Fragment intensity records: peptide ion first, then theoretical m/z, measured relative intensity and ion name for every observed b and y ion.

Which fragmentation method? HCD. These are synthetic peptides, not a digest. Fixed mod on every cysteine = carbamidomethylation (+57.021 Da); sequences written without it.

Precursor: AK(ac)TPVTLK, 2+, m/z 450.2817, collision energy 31
147.113 0.190 = y1; 242.150 0.780 = b2; 260.197 0.110 = y2; 279.186 0.040 = y5++; 329.710 0.010 = y6++;
343.198 0.280 = b3; 361.245 0.410 = y3; 414.763 0.080 = y7++; 460.313 0.070 = y4; 557.366 0.780 = y5;
658.413 1.000 = y6; 828.519 0.040 = y7

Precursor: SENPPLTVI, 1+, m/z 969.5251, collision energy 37
217.082 0.480 = b2; 231.170 0.040 = y2; 331.125 0.320 = b3; 332.218 0.020 = y3; 428.178 0.100 = b4;
525.230 0.070 = b5; 542.355 0.210 = y5; 638.314 0.030 = b6; 639.408 1.000 = y6; 739.362 0.050 = b7;
838.430 0.030 = b8

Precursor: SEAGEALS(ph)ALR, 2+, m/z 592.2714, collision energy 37
175.119 0.380 = y1; 217.082 1.000 = b2; 288.119 0.110 = b3; 288.203 0.080 = y2; 345.140 0.040 = b4;
359.240 0.150 = y3; 526.238 0.080 = y4; 710.360 0.100 = y6; 896.424 0.080 = y8; 967.461 0.060 = y9

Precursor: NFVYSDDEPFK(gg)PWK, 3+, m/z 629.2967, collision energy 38
147.113 0.220 = y1; 262.119 0.400 = b2; 333.192 0.270 = y2; 361.187 0.330 = b3; 430.245 1.000 = y3;
458.756 0.180 = y6++; 672.383 0.270 = y4; 819.451 0.130 = y5; 916.504 0.460 = y6; 1045.547 0.040 = y7;
1160.573 0.050 = y8; 1275.600 0.030 = y9; 1362.632 0.090 = y10

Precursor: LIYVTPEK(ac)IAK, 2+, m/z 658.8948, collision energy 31
147.113 0.020 = y1; 218.150 0.030 = y2; 227.175 0.620 = b2; 331.234 0.030 = y3; 364.221 0.060 = y6++;
390.239 0.320 = b3; 414.745 0.090 = y7++; 489.307 0.040 = b4; 501.340 0.100 = y4; 590.355 0.030 = b5;
630.382 0.050 = y5; 727.435 0.880 = y6; 828.483 1.000 = y7; 927.551 0.440 = y8; 1090.614 0.950 = y9;
1203.698 0.020 = y10

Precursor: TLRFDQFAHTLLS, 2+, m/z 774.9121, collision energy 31
110.071 0.150 = imm. H; 215.139 0.050 = b2; 219.134 0.050 = y2; 490.253 0.020 = b8++; 558.783 0.490 = b9++;
570.325 0.040 = y5; 609.307 1.000 = b10++; 633.336 0.100 = b5; 641.362 0.020 = y6; 665.849 0.480 = b11++;
722.391 0.370 = b12++; 761.394 0.050 = b6; 788.430 0.030 = y7; 908.462 0.080 = b7; 979.500 0.370 = b8;
1116.558 0.080 = b9

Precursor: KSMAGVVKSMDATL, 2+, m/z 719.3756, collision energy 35
132.102 0.333 = y1; 216.134 0.433 = b2; 233.150 0.867 = y2; 347.175 0.267 = b3; 418.212 0.433 = b4;
444.752 0.100 = b9++; 475.233 0.167 = b5; 510.272 0.067 = b10++; 510.773 0.067 = y10++; 567.786 0.333 = b11++;
574.302 0.733 = b6; 603.305 0.100 = b12++; 673.370 1.000 = b7; 765.381 0.400 = y7; 801.465 0.233 = b8;
864.450 0.233 = y8; 888.497 0.167 = b9; 1019.538 0.133 = b10; 1020.539 0.267 = y10; 1091.577 0.167 = y11;
1134.565 0.167 = b11; 1205.602 0.133 = b12; 1309.649 0.100 = y13

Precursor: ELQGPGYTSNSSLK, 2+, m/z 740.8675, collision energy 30
147.113 0.140 = y1; 243.134 0.140 = b2; 260.197 0.080 = y2; 347.229 0.100 = y3; 371.193 0.130 = b3;
428.214 0.040 = b4; 434.261 0.070 = y4; 527.264 0.390 = y10++; 548.304 0.090 = y5; 555.775 0.140 = y11++;
619.804 0.110 = y12++; 635.336 0.300 = y6; 676.346 0.030 = y13++; 736.384 0.620 = y7; 899.447 0.180 = y8;
956.468 0.170 = y9; 1053.521 0.730 = y10; 1110.543 1.000 = y11; 1238.601 0.080 = y12